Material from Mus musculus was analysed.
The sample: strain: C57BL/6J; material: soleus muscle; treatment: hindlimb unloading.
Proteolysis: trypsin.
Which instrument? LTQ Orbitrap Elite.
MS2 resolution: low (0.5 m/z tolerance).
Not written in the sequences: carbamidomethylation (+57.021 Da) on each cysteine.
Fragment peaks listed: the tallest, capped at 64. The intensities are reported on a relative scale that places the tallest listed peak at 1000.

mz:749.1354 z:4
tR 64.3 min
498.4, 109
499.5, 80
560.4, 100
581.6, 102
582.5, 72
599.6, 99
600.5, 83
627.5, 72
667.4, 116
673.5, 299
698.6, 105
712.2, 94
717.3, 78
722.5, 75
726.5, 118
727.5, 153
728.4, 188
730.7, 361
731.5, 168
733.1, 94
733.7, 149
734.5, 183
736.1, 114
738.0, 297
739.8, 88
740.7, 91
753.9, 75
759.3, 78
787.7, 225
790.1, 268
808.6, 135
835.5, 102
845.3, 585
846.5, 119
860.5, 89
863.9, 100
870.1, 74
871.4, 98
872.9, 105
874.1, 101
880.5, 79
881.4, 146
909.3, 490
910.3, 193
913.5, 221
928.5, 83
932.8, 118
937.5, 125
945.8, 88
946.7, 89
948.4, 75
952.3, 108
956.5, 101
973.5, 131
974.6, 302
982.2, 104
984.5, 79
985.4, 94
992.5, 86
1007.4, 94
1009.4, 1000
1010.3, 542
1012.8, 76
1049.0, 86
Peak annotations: none
Putative peptide: unassigned